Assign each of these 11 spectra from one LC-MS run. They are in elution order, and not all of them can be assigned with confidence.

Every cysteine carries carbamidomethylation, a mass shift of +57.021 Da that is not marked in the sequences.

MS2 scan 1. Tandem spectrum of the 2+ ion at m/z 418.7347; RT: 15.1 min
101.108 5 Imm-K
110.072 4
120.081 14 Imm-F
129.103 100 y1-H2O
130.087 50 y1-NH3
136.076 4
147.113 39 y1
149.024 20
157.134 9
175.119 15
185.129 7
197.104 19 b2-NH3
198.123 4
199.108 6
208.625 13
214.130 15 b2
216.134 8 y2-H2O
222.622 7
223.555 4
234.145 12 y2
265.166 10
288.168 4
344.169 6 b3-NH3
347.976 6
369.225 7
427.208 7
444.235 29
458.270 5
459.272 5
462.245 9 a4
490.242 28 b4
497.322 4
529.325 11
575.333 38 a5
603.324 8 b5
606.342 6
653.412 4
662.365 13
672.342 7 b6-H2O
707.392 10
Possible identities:
- GRFT(fo)ISK: favoured
- GRFTIS(fo)K: outside chance
- EGRFISK: outside chance

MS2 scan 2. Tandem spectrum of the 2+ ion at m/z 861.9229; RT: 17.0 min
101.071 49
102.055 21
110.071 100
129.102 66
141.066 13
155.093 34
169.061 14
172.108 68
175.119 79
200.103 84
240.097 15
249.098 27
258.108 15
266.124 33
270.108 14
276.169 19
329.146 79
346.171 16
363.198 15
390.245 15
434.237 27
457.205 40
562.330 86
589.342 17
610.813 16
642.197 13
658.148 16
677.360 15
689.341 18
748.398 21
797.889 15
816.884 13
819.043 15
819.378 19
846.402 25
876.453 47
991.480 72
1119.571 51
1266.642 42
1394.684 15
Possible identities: no peptide assigned

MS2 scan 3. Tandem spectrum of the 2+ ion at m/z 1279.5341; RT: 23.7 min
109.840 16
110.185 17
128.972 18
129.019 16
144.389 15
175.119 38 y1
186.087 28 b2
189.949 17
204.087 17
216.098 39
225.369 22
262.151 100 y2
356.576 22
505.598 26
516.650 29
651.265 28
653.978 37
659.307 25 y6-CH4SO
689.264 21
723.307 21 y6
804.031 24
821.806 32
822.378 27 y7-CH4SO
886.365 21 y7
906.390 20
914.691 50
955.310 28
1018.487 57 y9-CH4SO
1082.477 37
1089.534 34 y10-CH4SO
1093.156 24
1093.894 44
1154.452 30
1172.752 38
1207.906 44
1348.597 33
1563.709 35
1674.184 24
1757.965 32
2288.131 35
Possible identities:
- GQNTDSAEQSQGSDAPVYAM(ox)QDSR: probable

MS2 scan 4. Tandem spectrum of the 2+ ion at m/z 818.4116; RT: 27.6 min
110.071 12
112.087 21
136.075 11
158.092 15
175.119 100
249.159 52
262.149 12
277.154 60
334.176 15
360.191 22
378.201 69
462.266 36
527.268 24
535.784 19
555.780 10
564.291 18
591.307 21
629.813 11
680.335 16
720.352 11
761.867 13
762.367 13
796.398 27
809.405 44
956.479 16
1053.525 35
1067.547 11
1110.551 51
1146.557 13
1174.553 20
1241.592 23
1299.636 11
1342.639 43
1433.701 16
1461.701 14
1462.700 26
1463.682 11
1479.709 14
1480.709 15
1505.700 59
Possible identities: unidentified

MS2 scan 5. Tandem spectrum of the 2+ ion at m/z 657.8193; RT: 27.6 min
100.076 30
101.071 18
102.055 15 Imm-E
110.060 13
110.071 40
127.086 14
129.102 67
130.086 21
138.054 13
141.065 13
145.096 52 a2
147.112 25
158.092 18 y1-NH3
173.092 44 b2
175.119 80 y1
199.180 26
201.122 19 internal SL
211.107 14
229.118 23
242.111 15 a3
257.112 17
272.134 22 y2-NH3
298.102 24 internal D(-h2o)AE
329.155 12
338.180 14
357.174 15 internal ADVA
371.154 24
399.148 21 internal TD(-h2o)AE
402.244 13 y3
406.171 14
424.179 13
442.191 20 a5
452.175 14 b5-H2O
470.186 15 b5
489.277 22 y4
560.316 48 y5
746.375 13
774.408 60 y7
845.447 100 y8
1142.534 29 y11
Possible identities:
- ATD(-h2o)AEADVASLNR: favoured
- ATDAE(-h2o)ADVASLNR: outside chance
The doubt is over which residue is modified.

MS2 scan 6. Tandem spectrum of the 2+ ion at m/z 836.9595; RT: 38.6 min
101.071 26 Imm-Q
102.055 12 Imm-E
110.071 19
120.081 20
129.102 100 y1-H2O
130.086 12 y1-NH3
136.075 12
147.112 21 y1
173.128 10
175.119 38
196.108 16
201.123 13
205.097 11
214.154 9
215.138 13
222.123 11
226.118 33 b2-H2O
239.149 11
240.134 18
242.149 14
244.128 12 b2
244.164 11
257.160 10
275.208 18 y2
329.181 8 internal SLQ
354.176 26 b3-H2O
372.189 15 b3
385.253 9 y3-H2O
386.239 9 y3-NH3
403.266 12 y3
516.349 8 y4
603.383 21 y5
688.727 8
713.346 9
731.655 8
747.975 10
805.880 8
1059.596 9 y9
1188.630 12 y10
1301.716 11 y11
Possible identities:
- (fo)-SKQLEDELVSLQKK: uncertain
- SK(fo)QLEDELVSLQKK: outside chance
- S(fo)KQLEDELVSLQKK: outside chance
The doubt is over which residue is modified.

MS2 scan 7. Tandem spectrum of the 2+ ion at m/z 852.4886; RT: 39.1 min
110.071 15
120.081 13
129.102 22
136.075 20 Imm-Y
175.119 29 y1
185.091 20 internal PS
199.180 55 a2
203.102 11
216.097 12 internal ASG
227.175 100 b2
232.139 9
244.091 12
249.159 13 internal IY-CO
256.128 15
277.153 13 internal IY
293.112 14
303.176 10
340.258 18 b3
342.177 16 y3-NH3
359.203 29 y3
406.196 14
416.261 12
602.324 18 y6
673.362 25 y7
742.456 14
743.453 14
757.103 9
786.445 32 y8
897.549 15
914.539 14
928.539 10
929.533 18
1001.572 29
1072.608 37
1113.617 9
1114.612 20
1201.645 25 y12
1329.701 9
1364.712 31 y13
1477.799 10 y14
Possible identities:
- LLIYK(fo)ASTLASGVPSR: uncertain
- LLIYKAS(fo)TLASGVPSR: outside chance
- LLIYKAST(fo)LASGVPSR: outside chance
The doubt is over which residue is modified.

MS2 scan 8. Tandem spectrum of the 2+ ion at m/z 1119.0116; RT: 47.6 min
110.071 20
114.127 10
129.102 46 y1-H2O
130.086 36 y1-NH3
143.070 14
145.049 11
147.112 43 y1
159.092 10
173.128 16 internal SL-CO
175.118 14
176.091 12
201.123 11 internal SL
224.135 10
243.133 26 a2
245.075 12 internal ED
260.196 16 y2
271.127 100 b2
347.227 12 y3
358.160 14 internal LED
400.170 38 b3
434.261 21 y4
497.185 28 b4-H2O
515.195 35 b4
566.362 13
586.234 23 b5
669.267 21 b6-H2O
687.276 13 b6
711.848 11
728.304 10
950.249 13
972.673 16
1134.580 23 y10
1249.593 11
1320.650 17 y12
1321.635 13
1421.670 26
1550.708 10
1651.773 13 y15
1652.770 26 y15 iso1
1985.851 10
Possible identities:
- (fo)-ELEDATETADAMNREVSSLK: probable

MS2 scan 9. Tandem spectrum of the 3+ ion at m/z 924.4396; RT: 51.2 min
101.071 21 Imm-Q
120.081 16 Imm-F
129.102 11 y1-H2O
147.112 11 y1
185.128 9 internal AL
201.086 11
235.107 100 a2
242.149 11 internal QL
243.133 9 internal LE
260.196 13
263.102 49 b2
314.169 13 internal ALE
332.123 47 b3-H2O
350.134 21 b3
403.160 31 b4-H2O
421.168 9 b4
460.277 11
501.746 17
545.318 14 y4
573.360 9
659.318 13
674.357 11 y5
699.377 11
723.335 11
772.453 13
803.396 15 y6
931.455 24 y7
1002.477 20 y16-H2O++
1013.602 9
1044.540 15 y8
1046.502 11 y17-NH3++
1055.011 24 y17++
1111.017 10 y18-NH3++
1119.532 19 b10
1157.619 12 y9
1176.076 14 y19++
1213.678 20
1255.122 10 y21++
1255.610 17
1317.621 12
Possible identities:
- DFSALESQLQDTQELLQEENRQK with a sodium ion in place of a proton (+21.982 Da); the site is not settled: probable

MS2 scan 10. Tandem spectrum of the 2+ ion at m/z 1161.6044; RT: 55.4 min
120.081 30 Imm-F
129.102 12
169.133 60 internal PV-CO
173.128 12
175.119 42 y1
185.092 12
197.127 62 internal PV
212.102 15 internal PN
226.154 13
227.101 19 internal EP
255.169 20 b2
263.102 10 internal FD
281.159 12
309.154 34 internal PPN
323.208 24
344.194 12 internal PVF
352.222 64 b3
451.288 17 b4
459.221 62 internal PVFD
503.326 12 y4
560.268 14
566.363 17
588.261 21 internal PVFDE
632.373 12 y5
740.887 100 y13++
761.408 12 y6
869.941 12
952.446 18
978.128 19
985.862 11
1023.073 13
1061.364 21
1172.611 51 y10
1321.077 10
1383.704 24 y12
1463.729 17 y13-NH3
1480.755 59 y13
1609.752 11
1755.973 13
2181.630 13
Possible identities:
- (fo)-ILPVFDEPPNPTNVEESLKR: probable

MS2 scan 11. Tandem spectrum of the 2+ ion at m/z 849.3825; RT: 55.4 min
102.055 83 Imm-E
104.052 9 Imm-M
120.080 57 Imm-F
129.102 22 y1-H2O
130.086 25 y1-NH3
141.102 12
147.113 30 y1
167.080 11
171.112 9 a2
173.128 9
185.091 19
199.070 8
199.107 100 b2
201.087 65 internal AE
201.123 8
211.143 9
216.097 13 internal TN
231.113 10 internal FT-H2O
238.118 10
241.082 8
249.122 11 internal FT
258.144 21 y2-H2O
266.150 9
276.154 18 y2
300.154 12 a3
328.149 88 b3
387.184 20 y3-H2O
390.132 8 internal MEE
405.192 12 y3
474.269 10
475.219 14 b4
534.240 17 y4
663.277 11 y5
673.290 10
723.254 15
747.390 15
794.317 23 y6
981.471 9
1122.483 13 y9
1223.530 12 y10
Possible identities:
- (fo)-VAEFTTNLMEEEEK: probable

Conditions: The origin of the sample is Mus musculus. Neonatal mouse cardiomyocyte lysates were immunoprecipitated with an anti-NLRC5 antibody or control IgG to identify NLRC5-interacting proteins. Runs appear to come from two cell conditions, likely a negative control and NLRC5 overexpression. The protease here was trypsin. Instrument: Q Exactive HF, HCD.